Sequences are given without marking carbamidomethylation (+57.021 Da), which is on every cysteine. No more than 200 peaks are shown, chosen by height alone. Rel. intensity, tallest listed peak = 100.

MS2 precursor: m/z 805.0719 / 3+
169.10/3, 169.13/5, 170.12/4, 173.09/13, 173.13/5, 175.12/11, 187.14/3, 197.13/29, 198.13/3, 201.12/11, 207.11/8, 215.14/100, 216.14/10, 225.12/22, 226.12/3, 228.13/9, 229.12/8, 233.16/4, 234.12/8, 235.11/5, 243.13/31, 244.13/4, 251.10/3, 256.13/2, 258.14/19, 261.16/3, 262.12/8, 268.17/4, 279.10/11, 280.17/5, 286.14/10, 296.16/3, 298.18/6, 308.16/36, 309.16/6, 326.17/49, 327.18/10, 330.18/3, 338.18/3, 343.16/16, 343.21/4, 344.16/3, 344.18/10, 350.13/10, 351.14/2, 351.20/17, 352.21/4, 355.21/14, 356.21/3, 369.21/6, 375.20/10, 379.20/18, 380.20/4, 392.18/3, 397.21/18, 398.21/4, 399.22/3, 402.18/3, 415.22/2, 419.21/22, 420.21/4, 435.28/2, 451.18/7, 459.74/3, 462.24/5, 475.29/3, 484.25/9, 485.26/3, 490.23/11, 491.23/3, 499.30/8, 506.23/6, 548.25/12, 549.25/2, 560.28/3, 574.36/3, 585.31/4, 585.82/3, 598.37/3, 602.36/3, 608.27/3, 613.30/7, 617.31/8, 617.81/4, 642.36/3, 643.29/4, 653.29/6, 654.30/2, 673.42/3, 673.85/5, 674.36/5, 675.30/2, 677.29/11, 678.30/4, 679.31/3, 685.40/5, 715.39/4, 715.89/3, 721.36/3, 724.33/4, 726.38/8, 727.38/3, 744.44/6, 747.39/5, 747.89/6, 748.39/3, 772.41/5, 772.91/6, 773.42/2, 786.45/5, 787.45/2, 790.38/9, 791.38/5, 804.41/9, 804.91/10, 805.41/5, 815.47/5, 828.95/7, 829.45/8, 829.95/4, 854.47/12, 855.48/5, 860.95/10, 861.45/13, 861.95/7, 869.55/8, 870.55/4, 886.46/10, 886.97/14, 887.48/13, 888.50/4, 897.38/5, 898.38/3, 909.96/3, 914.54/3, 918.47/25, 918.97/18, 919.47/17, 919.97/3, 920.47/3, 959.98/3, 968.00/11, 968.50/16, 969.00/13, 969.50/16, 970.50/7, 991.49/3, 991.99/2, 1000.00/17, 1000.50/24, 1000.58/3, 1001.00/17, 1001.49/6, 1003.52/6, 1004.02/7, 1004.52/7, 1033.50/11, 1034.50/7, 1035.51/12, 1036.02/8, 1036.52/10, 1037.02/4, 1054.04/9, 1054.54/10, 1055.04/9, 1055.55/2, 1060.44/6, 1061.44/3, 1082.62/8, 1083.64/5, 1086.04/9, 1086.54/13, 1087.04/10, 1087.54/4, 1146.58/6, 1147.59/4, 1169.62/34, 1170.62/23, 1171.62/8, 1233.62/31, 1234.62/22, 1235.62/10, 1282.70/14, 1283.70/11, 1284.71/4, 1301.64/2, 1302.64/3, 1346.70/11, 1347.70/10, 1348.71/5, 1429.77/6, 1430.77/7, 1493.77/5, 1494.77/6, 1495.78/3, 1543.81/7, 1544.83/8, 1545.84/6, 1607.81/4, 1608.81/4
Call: ELTAYDLNFISIDKLEEPM(ox)R
Conf.: high
Could also be: none in contention
Theoretical neutral mass: 2412.1883 Da
Share of listed intensity explained: 68%
Bonds covered: 16 of 19
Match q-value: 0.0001
Order not fixed by the main ion series: E1-L2, Y5-D6, P18-M19
Fragment annotation: 215.14 (a2), 326.17 (b3-18), 1169.62 (y10-64), 243.13 (b2), 1233.62 (y10), 918.47 (y7), 1000.50 (y16^2+i), 1170.62 (y10-64+i), 225.12 (b2-18), 1234.62 (y10+i), 419.21 (y3), 397.21 (b4-18), 1001.00 (y16^2+2i), 1000.00 (y16^2), 919.47 (y7+i), 969.50 (y8-64), 343.16 (internal DLN), 968.50 (y16-64^2+i), 355.21 (y3-64), 1282.70 (y11-64), 1086.54 (y18^2+i), 969.00 (y16-64^2+2i), 861.45 (y14^2+i), 854.47 (y7-64), 1035.51 (y17^2), 548.25 (y4), 1033.50 (y8), 968.00 (y16-64^2), 1346.70 (y11), 1283.70 (y11-64+i), 677.29 (y5), 490.23 (internal DLNF), 175.12 (y1), 216.14 (a2+i), 1054.54 (y18-64^2+i), 375.20 (internal LNF), 350.13 (internal AYD), 327.18 (b3-18+i), 1347.70 (y11+i), 1087.04 (y18^2+2i), 1235.62 (y10+2i), 860.95 (y14^2), 1036.52 (y17^2+2i), 344.18 (b3), 790.38 (y6), 1086.04 (y18^2), 1054.04 (y18-64^2), 484.25 (y4-64), 1055.04 (y18-64^2+2i), 829.45 (y14-64^2+i), 1036.02 (y17^2+i), 617.31 (y10^2), 726.38 (y6-64), 1544.83 (y13-64+i), 1171.62 (y10-64+2i), 1034.50 (y8+i), 613.30 (y5-64), 451.18 (internal TAYD), 970.50 (y8-64+i), 1004.02 (y17-64^2+i), 1430.77 (y12-64+i), 1543.81 (y13-64), 1004.52 (y17-64^2+2i), 828.95 (y14-64^2), 861.95 (y14^2+2i), 1494.77 (y12+i), 1001.49 (y16^2+3i), 1545.84 (y13-64+2i), 506.23 (internal YDLN), 1429.77 (y12-64), 1003.52 (y17-64^2), 1146.58 (y9), 747.89 (y12^2+i), 747.39 (y12^2), 855.48 (y7-64+i), 1493.77 (y12), 462.24 (internal NFIS), 791.38 (y6+i), 674.36 (y11^2+i), 673.85 (y11^2), 1348.71 (y11+2i), 829.95 (y14-64^2+2i), 1147.59 (y9+i), 420.21 (y3+i), 1087.54 (y18^2+3i), 715.39 (y12-64^2), 617.81 (y10^2+i), 678.30 (y5+i), 1608.81 (y13+i), 585.31 (y10-64^2), 1284.71 (y11-64+2i), 1037.02 (y17^2+3i), 1607.81 (y13), 398.21 (b4-18+i), 748.39 (y12^2+2i), 909.96 (y15-17^2), 392.18 (internal YDL), 485.26 (y4-64+i), 715.89 (y12-64^2+i), 727.38 (y6-64+i), 991.49 (y16-17^2), 1495.78 (y12+2i), 920.47 (y7+2i), 491.23 (internal DLNF+i), 344.16 (internal DLN+i), 585.82 (y10-64^2+i), 402.18 (y3-17), 459.74 (y7^2), 356.21 (y3-64+i), 679.31 (y5+2i), 415.22 (b4), 991.99 (y16-17^2+i), 351.14 (internal AYD+i), 675.30 (b6-18), 549.25 (y4+i), 1055.55 (y18-64^2+3i)

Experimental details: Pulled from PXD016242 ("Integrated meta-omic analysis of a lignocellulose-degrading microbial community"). The sample: organism: SEM1b microbial consortium (Ruminiclostridium thermocellum, Coprothermobacter proteolyticus, Methanothermobacter thermautotrophicus and others); material: cells from culture; medium: spruce cellulose medium; time: 23 h. Cleavage enzyme: trypsin. Data were collected with HCD fragmentation on Q Exactive.